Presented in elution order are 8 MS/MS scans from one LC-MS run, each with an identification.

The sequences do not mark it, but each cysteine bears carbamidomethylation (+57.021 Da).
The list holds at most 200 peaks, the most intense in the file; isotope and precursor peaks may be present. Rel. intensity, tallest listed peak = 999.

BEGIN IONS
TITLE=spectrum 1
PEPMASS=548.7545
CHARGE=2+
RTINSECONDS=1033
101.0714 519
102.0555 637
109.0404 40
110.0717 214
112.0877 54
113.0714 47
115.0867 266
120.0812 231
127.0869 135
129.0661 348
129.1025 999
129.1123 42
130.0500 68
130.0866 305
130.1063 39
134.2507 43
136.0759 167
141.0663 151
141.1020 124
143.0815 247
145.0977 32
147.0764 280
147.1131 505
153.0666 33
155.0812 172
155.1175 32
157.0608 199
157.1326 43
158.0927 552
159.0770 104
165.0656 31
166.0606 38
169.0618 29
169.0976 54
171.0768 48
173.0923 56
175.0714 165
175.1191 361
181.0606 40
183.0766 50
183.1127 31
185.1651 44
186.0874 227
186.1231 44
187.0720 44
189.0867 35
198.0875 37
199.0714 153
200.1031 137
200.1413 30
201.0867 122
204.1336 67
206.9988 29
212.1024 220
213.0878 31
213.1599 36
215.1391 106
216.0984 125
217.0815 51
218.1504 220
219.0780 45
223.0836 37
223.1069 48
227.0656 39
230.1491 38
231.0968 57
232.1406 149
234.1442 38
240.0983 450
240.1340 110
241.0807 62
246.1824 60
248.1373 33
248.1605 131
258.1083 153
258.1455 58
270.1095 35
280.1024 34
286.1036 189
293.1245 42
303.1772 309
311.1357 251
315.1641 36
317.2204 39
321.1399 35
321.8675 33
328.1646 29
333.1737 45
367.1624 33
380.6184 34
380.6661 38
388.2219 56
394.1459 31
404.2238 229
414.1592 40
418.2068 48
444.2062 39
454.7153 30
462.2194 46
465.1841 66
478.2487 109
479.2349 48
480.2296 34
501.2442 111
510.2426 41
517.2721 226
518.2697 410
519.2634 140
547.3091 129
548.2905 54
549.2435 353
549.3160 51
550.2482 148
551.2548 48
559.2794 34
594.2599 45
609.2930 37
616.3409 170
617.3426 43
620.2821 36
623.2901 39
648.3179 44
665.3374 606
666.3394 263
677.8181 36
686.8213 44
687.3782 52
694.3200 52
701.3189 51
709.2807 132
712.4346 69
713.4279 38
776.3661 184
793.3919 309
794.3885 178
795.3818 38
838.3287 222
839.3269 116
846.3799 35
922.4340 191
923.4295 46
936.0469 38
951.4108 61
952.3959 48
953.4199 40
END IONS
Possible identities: {"SSEQFNTAGR": "secure, 99%"}
Peak annotations:
  101.07 imm. Q
  102.06 imm. E
  112.09 imm. R-NH3
  120.08 imm. F
  129.11 imm. R
  147.08 a2
  157.06 b2-H2O
  158.09 y1-NH3
  175.07 b2
  175.12 y1
  232.14 y2
  286.10 b3-H2O
  303.18 y3
  333.17 y6 2+
  404.22 y4
  414.16 b4-H2O
  501.24 y5-NH3
  518.27 y5
  648.32 y6-NH3
  665.34 y6
  666.34 y6 13C
  776.37 y7-NH3
  793.39 y7
  794.39 y7 13C
  922.43 y8
  923.43 y8 13C

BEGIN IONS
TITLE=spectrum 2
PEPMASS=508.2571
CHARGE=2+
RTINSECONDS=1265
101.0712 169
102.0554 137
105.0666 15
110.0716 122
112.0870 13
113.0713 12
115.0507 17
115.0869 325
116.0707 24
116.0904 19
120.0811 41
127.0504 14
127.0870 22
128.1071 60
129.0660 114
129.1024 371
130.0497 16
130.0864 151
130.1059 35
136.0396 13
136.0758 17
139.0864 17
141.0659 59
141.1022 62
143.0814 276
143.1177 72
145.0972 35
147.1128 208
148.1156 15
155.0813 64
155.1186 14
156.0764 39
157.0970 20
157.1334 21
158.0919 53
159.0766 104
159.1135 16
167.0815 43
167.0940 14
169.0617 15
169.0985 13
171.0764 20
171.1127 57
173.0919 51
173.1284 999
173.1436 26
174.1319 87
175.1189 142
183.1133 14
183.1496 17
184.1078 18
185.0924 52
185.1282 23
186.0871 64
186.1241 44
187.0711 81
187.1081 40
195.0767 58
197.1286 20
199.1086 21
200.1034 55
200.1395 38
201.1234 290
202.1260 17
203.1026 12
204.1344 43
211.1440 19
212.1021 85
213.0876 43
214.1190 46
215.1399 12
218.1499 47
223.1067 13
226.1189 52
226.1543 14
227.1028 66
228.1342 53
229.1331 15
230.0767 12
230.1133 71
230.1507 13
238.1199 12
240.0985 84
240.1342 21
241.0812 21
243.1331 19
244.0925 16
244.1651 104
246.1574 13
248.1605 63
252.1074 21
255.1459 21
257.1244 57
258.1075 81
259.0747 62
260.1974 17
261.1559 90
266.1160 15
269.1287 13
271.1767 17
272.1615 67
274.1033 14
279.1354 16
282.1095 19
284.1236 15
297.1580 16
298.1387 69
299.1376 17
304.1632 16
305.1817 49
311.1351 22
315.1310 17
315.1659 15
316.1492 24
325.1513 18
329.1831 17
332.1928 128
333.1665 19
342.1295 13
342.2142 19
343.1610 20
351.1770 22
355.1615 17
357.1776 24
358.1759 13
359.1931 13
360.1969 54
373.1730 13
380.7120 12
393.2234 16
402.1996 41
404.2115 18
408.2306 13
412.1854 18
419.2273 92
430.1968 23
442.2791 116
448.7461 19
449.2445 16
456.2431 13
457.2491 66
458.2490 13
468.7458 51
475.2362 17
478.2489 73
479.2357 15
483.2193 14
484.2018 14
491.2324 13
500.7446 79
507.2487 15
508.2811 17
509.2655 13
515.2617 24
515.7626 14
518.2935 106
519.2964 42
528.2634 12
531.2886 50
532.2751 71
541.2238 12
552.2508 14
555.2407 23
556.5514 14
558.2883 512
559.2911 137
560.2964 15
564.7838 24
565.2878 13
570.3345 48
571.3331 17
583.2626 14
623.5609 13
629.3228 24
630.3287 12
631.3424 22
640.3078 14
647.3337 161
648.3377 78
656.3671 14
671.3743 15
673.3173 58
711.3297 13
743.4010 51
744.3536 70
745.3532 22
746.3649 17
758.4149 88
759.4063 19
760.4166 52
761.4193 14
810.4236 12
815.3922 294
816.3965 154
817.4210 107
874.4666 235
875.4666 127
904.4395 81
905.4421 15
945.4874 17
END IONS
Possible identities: {"SIAADPEAGGK": "secure, 99%"}
Peak annotations:
  102.06 imm. E
  129.10 y1-H2O
  130.09 y1-NH3
  130.11 y1-H2O 13C
  147.11 y1
  148.12 y1 13C
  173.13 a2
  174.13 a2 13C
  183.11 b2-H2O
  186.09 AGG internal
  186.12 y2-H2O
  187.11 y2-NH3
  201.12 b2
  202.13 b2 13C
  204.13 y2
  244.17 a3
  258.11 AAD internal
  261.16 y3
  272.16 b3
  284.12 ADP internal
  298.14 PEA internal
  315.13 EAGG internal
  315.17 y4-NH3
  332.19 y4
  342.13 DPE internal
  355.16 AADP internal
  412.19 PEAGG internal
  558.29 y6
  559.29 y6 13C
  560.30 y6 13C2
  673.32 y7
  744.35 y8
  745.35 y8 13C
  815.39 y9
  816.40 y9 13C
Likely interfering peptide: AAGGLEVNSAK (2+, m/z 508.77): b2 143.08, b3 200.10, y2 218.15, b4 257.12, y3 305.18, y4 419.23, y5 518.29, y6 647.33, y7 760.42, y9 874.47

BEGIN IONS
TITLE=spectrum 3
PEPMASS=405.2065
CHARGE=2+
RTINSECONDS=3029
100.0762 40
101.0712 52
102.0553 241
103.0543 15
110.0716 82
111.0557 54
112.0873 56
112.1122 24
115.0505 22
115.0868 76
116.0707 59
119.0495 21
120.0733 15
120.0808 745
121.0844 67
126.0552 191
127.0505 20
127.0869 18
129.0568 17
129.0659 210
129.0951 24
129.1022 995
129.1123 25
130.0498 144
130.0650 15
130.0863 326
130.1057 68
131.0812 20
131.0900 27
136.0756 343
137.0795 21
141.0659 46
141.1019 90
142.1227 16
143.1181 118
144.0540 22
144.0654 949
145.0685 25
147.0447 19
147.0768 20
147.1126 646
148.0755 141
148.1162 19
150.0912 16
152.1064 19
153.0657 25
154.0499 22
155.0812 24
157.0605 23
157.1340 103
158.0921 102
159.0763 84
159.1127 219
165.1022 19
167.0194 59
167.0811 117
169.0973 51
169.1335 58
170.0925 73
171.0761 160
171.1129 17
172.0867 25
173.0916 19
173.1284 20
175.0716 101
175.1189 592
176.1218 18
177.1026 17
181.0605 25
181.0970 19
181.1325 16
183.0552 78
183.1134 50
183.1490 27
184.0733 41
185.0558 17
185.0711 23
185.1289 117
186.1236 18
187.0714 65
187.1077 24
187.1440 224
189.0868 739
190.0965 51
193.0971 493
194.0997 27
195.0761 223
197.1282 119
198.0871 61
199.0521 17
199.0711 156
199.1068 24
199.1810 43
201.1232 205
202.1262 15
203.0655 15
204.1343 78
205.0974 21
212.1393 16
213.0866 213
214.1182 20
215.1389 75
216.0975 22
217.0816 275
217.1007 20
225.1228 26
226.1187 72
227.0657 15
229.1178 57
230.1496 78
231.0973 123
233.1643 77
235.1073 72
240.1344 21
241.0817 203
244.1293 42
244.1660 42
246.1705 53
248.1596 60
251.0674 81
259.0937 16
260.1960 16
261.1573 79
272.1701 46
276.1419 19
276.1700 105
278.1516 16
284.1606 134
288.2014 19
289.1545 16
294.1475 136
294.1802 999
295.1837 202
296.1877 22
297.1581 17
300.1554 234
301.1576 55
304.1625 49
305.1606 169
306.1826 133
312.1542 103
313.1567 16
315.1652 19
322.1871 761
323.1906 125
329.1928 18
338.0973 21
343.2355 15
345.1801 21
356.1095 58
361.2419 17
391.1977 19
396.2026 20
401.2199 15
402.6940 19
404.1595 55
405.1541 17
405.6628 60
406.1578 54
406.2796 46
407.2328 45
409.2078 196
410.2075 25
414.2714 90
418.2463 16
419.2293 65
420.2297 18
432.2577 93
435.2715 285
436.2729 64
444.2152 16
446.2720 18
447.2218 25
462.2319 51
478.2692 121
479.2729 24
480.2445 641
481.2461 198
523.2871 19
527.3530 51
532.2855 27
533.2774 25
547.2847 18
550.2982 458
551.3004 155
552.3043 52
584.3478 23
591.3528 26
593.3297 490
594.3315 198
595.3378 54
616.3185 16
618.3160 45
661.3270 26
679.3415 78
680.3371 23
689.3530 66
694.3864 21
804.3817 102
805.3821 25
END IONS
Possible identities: {"DTIADFK": "secure, 99%"}
Peak annotations:
  120.08 imm. F
  121.08 imm. F 13C
  129.10 y1-H2O
  130.09 y1-NH3
  131.09 y1-NH3 13C
  147.11 y1
  148.12 y1 13C
  189.09 a2
  199.07 b2-H2O
  217.08 b2
  276.17 y2-H2O
  294.18 y2
  295.18 y2 13C
  296.19 y2 13C2
  300.16 IAD internal
  301.16 IAD internal 13C
  312.15 b3-H2O
  313.16 b3-H2O 13C
  391.20 y3-H2O
  396.20 prec-H2O 2+
  409.21 y3
  410.21 y3 13C
  447.22 IADF internal
  462.23 y4-H2O
  480.24 y4
  481.25 y4 13C
  593.33 y5
  594.33 y5 13C
  595.34 y5 13C2

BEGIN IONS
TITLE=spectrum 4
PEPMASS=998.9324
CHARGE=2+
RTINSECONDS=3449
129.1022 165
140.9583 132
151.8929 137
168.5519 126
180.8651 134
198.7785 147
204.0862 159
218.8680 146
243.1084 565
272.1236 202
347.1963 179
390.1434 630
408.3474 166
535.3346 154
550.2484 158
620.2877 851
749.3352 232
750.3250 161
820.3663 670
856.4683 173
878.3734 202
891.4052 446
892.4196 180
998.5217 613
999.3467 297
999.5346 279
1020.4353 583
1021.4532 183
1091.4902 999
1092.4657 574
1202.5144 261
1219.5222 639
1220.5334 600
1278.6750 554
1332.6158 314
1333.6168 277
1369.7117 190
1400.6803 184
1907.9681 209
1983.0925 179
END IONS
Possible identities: {"NQM[Oxidation]M[Oxidation]QLQAEAAEASDEAK": "secure, 99%"}
Peak annotations:
  129.10 y1-H2O
  243.11 b2
  272.12 AEA internal
  347.20 y3
  390.14 b3
  620.29 y6
  749.34 y7
  820.37 y8
  891.41 y9
  1020.44 y10
  1091.49 y11
  1202.51 y12-NH3
  1219.52 y12
  1220.53 y12 13C
  1332.62 y13
  1333.62 y13 13C

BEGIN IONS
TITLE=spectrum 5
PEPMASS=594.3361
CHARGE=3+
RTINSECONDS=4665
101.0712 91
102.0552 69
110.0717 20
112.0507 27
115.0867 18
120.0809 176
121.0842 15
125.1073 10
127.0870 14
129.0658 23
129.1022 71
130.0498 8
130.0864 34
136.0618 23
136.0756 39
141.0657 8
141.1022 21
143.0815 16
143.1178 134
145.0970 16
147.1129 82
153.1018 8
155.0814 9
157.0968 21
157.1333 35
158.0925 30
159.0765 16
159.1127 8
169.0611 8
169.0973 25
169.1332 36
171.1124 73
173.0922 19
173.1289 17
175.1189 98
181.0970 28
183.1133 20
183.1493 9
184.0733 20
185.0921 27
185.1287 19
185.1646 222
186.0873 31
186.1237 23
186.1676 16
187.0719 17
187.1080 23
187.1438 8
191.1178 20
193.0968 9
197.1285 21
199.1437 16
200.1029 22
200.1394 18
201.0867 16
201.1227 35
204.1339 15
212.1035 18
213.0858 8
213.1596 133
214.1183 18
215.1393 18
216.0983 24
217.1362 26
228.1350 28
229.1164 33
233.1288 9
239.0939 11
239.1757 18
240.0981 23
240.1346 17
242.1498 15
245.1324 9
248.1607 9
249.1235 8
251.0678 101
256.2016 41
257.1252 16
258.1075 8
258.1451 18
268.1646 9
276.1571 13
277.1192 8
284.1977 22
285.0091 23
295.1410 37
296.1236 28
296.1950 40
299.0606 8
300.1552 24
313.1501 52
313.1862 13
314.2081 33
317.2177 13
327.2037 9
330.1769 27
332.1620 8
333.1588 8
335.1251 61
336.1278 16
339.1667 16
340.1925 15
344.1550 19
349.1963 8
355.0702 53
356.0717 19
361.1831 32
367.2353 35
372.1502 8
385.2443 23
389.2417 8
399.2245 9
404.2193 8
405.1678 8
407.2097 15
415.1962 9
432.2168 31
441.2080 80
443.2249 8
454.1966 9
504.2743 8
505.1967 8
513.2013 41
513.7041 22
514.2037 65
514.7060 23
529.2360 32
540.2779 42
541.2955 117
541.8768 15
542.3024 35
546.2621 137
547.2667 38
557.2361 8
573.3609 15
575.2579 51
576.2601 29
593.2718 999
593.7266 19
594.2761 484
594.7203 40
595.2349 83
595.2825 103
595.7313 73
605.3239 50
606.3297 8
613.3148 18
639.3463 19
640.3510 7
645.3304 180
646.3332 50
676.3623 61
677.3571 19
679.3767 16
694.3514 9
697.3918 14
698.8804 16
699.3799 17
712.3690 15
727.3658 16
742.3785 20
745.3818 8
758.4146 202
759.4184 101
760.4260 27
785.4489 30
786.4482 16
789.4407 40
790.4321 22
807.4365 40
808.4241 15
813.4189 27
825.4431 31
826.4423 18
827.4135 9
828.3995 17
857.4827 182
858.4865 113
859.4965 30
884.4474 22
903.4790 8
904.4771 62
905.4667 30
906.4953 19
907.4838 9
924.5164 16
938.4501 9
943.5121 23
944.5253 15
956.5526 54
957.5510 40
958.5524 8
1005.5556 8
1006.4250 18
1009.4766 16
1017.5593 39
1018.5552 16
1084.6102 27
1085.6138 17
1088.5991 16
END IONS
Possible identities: {"VLTAPSQQVVLVNAGER": "secure, 99%"}
Peak annotations:
  101.07 imm. Q
  102.06 imm. E
  158.09 y1-NH3
  175.12 y1
  181.10 y3 2+
  185.16 a2
  186.17 a2 13C
  213.16 b2
  240.10 AGE-H2O internal
  258.11 AGE internal
  295.14 PSQ-H2O internal
  296.20 b3-H2O
  313.15 PSQ internal
  314.21 b3
  327.20 QVV internal
  344.16 y3-NH3
  361.18 y3
  367.24 b4-H2O
  372.15 NAGE internal
  385.24 b4
  415.20 y4-NH3
  432.22 y4
  441.21 PSQQ internal
  443.22 SQQV internal
  529.24 y5-NH3
  540.28 PSQQV internal
  546.26 y5
  547.27 y5 13C
  639.35 PSQQVV internal
  640.35 PSQQVV internal 13C
  645.33 y6
  646.33 y6 13C
  679.38 b7-H2O
  697.39 b7
  698.88 y13 2+
  699.38 y13 2+ 13C
  758.41 y7
  759.42 y7 13C
  760.43 y7 13C2
  807.44 b8-H2O
  808.42 b8-NH3
  825.44 b8
  826.44 b8 13C
  857.48 y8
  858.49 y8 13C
  859.50 y8 13C2
  906.50 b9-H2O
  907.48 b9-NH3
  924.52 b9
  956.55 y9
  957.55 y9 13C
  958.55 y9 13C2
  1084.61 y10
  1085.61 y10 13C

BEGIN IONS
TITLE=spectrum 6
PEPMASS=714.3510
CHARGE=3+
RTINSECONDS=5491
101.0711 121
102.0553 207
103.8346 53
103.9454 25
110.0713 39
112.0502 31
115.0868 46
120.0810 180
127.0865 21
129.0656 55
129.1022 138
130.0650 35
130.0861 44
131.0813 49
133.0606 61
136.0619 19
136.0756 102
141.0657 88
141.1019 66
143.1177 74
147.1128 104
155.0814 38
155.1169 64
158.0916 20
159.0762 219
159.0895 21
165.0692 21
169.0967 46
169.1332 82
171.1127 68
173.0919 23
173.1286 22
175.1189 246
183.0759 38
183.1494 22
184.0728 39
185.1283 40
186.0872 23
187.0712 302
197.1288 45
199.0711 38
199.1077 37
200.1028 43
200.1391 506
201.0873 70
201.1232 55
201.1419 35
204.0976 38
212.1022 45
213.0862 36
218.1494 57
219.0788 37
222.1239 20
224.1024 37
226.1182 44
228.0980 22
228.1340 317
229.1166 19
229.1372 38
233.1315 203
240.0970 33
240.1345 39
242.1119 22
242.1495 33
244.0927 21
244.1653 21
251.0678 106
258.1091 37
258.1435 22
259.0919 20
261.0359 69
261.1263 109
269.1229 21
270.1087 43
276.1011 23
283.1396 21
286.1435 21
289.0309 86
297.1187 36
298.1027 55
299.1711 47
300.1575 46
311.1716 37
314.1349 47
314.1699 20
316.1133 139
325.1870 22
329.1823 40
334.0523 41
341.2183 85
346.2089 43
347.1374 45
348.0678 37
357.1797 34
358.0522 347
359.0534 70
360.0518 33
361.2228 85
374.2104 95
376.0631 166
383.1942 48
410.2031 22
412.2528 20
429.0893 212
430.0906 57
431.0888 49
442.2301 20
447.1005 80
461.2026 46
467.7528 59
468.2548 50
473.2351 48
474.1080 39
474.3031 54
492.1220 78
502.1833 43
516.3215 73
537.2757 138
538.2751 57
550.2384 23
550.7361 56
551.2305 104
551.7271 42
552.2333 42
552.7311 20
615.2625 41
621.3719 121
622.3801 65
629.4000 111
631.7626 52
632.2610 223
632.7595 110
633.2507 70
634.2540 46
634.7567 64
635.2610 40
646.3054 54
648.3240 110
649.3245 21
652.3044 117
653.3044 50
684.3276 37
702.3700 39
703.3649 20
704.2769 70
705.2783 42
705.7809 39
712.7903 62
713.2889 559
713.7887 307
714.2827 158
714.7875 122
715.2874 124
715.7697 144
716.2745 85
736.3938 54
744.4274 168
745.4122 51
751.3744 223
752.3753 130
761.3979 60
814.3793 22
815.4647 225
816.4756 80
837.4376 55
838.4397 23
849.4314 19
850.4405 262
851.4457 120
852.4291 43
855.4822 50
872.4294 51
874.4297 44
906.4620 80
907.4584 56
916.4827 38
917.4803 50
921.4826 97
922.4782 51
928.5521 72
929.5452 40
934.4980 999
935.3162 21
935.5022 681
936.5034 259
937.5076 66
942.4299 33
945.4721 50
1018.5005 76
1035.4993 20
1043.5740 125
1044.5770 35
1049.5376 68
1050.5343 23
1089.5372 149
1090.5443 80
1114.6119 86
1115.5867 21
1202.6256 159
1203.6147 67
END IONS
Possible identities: {"M[Oxidation]ILGQSVEAM[Oxidation]QAVVDYAQR": "secure, 99%"}
Peak annotations:
  101.07 imm. Q
  102.06 imm. E
  136.08 imm. Y
  158.09 y1-NH3
  175.12 y1
  197.13 b2-CH4SO
  233.13 a2
  261.13 b2
  374.21 b3
  537.28 y4
  538.28 y4 13C
  652.30 y5
  653.30 y5 13C
  751.37 y6
  752.38 y6 13C
  850.44 y7
  851.45 y7 13C
  874.43 b8
  917.48 a9
  921.48 y8
  922.48 y8 13C
  945.47 b9
  1049.54 y9
  1050.53 y9 13C
  1203.61 y11-CH4SO

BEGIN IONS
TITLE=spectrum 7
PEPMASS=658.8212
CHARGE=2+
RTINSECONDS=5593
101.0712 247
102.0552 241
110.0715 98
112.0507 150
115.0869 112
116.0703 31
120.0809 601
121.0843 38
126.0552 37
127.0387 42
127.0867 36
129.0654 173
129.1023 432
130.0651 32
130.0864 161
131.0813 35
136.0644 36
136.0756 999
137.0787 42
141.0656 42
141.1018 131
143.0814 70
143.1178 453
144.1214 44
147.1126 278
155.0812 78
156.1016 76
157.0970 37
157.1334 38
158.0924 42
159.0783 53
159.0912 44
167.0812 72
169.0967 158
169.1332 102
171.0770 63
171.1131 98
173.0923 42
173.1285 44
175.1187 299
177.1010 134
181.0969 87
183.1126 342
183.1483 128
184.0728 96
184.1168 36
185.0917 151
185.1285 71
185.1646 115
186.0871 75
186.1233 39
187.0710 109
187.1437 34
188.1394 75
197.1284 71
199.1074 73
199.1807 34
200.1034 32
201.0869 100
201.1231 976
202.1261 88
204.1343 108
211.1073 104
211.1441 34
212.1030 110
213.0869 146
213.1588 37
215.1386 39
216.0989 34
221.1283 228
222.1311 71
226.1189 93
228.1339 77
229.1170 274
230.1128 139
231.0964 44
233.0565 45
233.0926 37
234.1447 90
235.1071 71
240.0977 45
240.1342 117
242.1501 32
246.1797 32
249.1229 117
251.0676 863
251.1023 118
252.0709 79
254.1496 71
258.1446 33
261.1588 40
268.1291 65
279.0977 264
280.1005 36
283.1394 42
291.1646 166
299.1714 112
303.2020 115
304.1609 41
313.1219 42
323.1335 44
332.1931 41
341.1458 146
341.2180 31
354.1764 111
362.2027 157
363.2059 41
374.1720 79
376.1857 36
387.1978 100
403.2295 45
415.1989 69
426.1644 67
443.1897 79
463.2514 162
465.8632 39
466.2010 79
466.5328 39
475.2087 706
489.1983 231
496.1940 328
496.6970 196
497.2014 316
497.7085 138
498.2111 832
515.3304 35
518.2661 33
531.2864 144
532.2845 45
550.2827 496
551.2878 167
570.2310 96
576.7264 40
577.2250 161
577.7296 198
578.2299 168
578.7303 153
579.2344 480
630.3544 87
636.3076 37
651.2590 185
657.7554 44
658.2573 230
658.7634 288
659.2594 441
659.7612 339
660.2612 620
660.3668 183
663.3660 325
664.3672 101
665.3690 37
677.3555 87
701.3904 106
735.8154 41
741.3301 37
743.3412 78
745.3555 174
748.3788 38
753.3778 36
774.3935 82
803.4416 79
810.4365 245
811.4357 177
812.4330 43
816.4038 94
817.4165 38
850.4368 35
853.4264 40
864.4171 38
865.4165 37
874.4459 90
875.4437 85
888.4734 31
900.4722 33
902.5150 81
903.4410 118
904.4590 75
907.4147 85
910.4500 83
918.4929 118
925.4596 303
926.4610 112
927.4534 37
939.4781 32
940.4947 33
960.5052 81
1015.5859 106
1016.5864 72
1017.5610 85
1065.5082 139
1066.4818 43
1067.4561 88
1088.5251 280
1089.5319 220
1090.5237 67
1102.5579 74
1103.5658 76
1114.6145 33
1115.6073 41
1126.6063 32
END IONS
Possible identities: {"EVYDFLSTAGSK": "secure, 99%"}
Peak annotations:
  102.06 a1
  120.08 imm. F
  121.08 imm. F 13C
  129.10 y1-H2O
  130.09 y1-NH3
  136.08 imm. Y
  137.08 imm. Y 13C
  147.11 y1
  201.12 a2
  202.13 a2 13C
  211.11 b2-H2O
  212.10 TAG-H2O internal
  216.10 AGS internal
  229.12 b2
  230.11 TAG internal
  234.14 y2
  291.16 y3
  362.20 y4
  363.21 y4 13C
  374.17 b3-H2O
  376.19 DFL internal
  426.16 YDF internal
  463.25 y5
  489.20 b4-H2O
  550.28 y6
  551.29 y6 13C
  663.37 y7
  664.37 y7 13C
  665.37 y7 13C2
  810.44 y8
  811.44 y8 13C
  812.43 y8 13C2
  925.46 y9
  926.46 y9 13C
  1088.53 y10
  1089.53 y10 13C

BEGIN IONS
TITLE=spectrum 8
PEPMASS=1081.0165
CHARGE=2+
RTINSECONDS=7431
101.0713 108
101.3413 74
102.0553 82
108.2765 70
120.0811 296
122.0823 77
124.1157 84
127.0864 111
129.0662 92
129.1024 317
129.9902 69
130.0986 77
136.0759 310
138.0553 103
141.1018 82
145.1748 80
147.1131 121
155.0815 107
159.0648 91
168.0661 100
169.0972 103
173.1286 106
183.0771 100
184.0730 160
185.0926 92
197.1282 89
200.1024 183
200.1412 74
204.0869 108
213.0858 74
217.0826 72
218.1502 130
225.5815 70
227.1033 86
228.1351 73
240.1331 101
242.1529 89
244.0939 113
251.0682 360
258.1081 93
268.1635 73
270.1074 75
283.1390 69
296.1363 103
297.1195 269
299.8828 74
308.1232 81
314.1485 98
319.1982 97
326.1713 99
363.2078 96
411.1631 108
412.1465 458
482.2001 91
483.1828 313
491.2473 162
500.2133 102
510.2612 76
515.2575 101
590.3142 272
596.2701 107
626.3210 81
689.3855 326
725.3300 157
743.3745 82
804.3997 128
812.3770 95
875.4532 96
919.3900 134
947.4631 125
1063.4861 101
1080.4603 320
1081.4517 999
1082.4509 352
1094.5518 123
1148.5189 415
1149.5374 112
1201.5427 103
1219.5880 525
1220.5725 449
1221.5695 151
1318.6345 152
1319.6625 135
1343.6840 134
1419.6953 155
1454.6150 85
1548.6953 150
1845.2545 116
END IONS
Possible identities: {"QANDALETVASDAADVVGDTAK": "secure, 99%"}
Peak annotations:
  101.07 a1
  102.06 imm. E
  129.10 y1-H2O
  147.11 y1
  183.08 b2-NH3
  200.10 b2
  200.14 y2-H2O
  218.15 y2
  258.11 DAA internal
  296.14 b3-H2O
  297.12 b3-NH3
  314.15 b3
  319.20 y3
  411.16 b4-H2O
  412.15 b4-NH3
  482.20 b5-H2O
  483.18 b5-NH3
  491.25 y5
  500.21 b5
  590.31 y6
  596.27 b6-NH3
  689.39 y7
  804.40 y8
  875.45 y9
  1219.59 y13
  1318.63 y14
  1419.70 y15
  1454.62 b15-H2O

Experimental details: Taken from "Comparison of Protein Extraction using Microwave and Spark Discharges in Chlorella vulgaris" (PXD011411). Sample origin: Chlorella vulgaris. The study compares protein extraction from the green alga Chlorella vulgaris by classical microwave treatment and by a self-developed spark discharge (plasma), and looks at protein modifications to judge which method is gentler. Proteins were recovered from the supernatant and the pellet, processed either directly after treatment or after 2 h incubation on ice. Pellets bead-homogenised in TRIS/NaCl/TCEP buffer with CHAPS rinse; acetone precipitation, TCEP reduction, iodoacetamide alkylation, trypsin digestion, C18 stage-tip desalting; nano-LC reversed-phase C18 245 min gradient on Q Exactive, DDA Top10 HCD, label-free. Conditions of this sample: material: whole cells; treatment: spark discharge; extract: pellet; time: directly processed. enzyme=trypsin. Setup: Q Exactive, HCD.